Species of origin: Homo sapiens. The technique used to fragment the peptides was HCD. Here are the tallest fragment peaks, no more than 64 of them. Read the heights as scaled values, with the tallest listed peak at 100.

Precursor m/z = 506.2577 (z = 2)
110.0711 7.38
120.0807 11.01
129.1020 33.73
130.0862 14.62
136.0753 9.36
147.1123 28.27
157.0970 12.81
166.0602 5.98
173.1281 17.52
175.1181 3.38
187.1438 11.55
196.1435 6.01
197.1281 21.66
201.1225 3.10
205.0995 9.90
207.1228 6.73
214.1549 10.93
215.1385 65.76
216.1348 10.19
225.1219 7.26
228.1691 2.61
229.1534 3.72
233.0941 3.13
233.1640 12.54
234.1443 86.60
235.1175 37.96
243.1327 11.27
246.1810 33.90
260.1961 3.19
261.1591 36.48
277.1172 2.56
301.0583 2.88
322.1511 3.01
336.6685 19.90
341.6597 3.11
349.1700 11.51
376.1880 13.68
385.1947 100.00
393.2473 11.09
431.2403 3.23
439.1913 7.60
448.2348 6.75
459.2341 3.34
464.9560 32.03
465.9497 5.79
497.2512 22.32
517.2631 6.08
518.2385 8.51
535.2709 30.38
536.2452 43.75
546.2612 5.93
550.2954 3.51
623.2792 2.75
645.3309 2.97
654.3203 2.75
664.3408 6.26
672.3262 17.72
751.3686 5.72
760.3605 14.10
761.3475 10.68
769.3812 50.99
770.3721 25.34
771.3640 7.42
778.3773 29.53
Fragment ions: 147.1123 [y1 +K]; 234.1443 [y2 +S]; 349.1700 [y3 +N[+0.9840]]; 448.2348 [y4 +V]; 535.2709 [y5 +S]; 672.3262 [y6 +H]; 336.6685 [y6++]; 769.3812 [y7 +P]; 385.1947 [y7++]; 243.1327 [b2 +EL]; 778.3773 [b7]; 129.1020 [y1-H2O]; 130.0862 [y1-NH3]; 216.1348 [y2-H2O]; 517.2631 [y5-H2O]; 518.2385 [y5-NH3]; 654.3203 [y6-H2O]; 751.3686 [y7-H2O]; 376.1880 [y7-H2O++]; 225.1219 [b2-H2O]; 459.2341 [b4-H2O]; 546.2612 [b5-H2O]; 645.3309 [b6-H2O]; 760.3605 [b7-H2O]; 761.3475 [b7-NH3]; 215.1385 [a2]; 497.2512 [p-H2O++]; 207.1228 [internal-PH-CO]; 235.1175 [internal-PH]; 322.1511 [internal-PHS]; 439.1913 [internal-HSVN[+0.9840]]; 536.2452 [internal-PHSVN[+0.9840]]; 623.2792 [internal-PHSVN[+0.9840]S]; 110.0711 [H immonium]
Leading candidate: ELPHSVN[+0.9840]SK (0.99)
Calculated mass: 1010.5033 Da | Precursor error: -2.4 ppm | Share of listed intensity explained: 69% | Protein: Prostaglandin reductase 3 (PTGR3, Q8N4Q0) | Residues: 368-376 | Order taken from the database: E1-L2